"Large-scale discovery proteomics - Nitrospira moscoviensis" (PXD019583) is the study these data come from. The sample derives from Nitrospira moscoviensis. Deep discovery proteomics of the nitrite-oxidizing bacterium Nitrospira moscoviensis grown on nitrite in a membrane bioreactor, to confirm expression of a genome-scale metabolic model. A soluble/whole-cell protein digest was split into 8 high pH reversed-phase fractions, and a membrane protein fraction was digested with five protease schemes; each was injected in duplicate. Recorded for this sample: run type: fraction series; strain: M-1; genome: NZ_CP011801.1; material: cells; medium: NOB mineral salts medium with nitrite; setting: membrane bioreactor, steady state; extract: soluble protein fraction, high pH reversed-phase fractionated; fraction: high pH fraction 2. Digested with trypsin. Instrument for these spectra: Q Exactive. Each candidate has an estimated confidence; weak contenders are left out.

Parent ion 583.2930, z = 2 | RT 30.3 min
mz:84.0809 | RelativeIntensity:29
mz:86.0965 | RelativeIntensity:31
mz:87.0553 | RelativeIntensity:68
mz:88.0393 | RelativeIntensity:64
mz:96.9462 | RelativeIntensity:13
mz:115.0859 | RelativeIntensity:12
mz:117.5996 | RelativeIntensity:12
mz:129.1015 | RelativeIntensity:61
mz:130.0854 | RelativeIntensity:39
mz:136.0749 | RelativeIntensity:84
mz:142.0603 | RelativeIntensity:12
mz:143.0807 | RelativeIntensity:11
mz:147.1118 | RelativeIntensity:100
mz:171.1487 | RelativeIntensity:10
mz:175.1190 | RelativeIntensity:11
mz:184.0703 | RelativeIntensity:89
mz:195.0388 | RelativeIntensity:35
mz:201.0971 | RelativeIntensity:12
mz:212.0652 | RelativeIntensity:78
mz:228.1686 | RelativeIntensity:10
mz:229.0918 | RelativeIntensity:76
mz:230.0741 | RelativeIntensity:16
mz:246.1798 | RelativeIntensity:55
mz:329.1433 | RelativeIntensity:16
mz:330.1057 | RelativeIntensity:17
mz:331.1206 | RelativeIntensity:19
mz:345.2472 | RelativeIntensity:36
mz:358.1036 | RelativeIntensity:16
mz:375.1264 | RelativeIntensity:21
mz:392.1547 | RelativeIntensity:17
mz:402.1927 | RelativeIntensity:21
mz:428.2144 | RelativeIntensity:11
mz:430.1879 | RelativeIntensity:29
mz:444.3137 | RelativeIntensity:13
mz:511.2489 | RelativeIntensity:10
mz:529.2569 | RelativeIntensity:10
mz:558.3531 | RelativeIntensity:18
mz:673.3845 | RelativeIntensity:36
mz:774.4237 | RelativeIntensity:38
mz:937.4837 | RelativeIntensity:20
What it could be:
- NNYTDNVVVK [0.99]
Chemical formula: C50H80N14O18
Precursor error: -5.2 ppm
Intensity explained: 75%
Bonds covered: 8 of 9
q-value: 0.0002
Measured neutral mass: 1164.571 Da
Peak annotations:
mz:84.0809 | RelativeIntensity:29 | label:imm. K-NH3
mz:86.0965 | RelativeIntensity:31 | label:?
mz:87.0553 | RelativeIntensity:68 | label:a1
mz:88.0393 | RelativeIntensity:64 | label:imm. D
mz:96.9462 | RelativeIntensity:13 | label:?
mz:115.0859 | RelativeIntensity:12 | label:?
mz:117.5996 | RelativeIntensity:12 | label:?
mz:129.1015 | RelativeIntensity:61 | label:y1-H2O
mz:130.0854 | RelativeIntensity:39 | label:y1-NH3
mz:136.0749 | RelativeIntensity:84 | label:imm. Y
mz:142.0603 | RelativeIntensity:12 | label:?
mz:143.0807 | RelativeIntensity:11 | label:?
mz:147.1118 | RelativeIntensity:100 | label:y1
mz:171.1487 | RelativeIntensity:10 | label:?
mz:175.1190 | RelativeIntensity:11 | label:?
mz:184.0703 | RelativeIntensity:89 | label:?
mz:195.0388 | RelativeIntensity:35 | label:?
mz:201.0971 | RelativeIntensity:12 | label:a2
mz:212.0652 | RelativeIntensity:78 | label:b2-NH3
mz:228.1686 | RelativeIntensity:10 | label:y2-H2O
mz:229.0918 | RelativeIntensity:76 | label:b2
mz:230.0741 | RelativeIntensity:16 | label:int(DN)
mz:246.1798 | RelativeIntensity:55 | label:y2
mz:329.1433 | RelativeIntensity:16 | label:int(DNV)
mz:330.1057 | RelativeIntensity:17 | label:?
mz:331.1206 | RelativeIntensity:19 | label:int(TDN)
mz:345.2472 | RelativeIntensity:36 | label:y3
mz:358.1036 | RelativeIntensity:16 | label:?
mz:375.1264 | RelativeIntensity:21 | label:b3-NH3
mz:392.1547 | RelativeIntensity:17 | label:b3
mz:402.1927 | RelativeIntensity:21 | label:?
mz:428.2144 | RelativeIntensity:11 | label:int(DNVV)
mz:430.1879 | RelativeIntensity:29 | label:int(TDNV)
mz:444.3137 | RelativeIntensity:13 | label:y4
mz:511.2489 | RelativeIntensity:10 | label:?
mz:529.2569 | RelativeIntensity:10 | label:?
mz:558.3531 | RelativeIntensity:18 | label:y5
mz:673.3845 | RelativeIntensity:36 | label:y6
mz:774.4237 | RelativeIntensity:38 | label:y7
mz:937.4837 | RelativeIntensity:20 | label:y8